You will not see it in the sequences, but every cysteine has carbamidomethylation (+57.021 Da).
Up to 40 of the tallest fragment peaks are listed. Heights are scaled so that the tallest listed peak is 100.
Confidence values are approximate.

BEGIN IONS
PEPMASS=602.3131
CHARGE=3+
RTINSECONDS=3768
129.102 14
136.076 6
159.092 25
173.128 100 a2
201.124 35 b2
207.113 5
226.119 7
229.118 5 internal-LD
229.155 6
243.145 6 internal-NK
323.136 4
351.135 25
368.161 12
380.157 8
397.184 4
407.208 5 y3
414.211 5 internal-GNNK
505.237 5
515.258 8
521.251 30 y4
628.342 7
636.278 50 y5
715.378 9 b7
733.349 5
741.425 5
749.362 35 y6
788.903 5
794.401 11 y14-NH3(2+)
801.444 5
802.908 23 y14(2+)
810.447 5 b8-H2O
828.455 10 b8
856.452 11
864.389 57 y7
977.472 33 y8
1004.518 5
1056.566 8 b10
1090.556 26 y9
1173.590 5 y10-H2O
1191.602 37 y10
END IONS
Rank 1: TVGNNKTLLDIDNTRM 0.99
PTMs: none; Formula: C74H129N23O27S; Intensity explained: 74%; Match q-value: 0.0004; Taxon: Homo sapiens; Precursor neutral mass: 1803.917 Da; Termini: one end was not made by the enzyme

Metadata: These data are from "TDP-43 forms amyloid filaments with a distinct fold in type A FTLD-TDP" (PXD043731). The sample under study is from Homo sapiens. Protein digestion was performed with chymotrypsin. Acquired on Orbitrap Eclipse with HCD.